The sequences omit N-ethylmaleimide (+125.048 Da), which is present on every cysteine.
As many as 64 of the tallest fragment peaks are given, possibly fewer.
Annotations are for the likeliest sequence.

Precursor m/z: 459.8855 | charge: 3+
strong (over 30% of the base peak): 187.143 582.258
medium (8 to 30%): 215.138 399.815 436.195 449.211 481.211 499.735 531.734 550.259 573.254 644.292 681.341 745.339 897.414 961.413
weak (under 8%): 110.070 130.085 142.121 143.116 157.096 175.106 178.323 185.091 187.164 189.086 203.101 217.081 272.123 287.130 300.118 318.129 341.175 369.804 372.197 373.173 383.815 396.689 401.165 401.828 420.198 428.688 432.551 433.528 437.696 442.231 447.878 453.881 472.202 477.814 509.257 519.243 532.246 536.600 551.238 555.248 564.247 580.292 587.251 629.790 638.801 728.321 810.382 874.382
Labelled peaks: imm. H = 110.07, internal TT-CO = 175.11, internal TT-H2O = 185.09, a2 = 187.14, internal TS = 189.09, internal TT = 203.10, b2 = 215.14, internal SE = 217.08, y4++ = 287.13, internal TSE-H2O = 300.12, internal TSE = 318.13, y6-CH4SO++ = 341.18, y3-CH4SO = 372.20, y6++ = 373.17, y7-H2O++ = 428.69, y3 = 436.20, y7++ = 437.70, y8-CH4SO++ = 449.21, precursor-H2O+++ = 453.88, y8-H2O++ = 472.20, y8++ = 481.21, y9-CH4SO++ = 499.74, y4-CH4SO = 509.26, y9++ = 531.73, y10-CH4SO++ = 550.26, y4-H2O = 555.25, y4 = 573.25, y5-CH4SO = 580.29, y10++ = 582.26, y11-H2O++ = 629.79, y11++ = 638.80, y5 = 644.29, y6-CH4SO = 681.34, y6 = 745.34, y7-CH4SO = 810.38, y7 = 874.38, y8-CH4SO = 897.41, y8 = 961.41
Best match: TLTTSETAHNM(+15.99)R (prob. 95%)
Modified residues: oxidation on M11
Molecular formula: C54H92N18O22S
Mass error: -0.5 ppm
Explained intensity: 83%
Backbone bonds with an ion: 9 of 11
Measured neutral mass: 1376.635 Da
Residues whose order the peaks leave open: N10-R12

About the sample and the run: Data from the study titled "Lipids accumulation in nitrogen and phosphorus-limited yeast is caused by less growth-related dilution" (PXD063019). Species listed for the study: Yarrowia lipolytica and Rhodotorula toruloides. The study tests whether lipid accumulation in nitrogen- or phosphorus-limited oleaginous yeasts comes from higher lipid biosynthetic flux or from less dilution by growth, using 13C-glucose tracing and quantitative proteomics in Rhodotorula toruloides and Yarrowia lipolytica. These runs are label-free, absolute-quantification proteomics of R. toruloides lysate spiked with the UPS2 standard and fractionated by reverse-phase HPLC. Experimental condition: strain: IFO0880; material: cells; method: label-free data-dependent acquisition, Orbitrap Fusion Lumos. Digestion of the proteins employed trypsin. The data were collected using HCD fragmentation.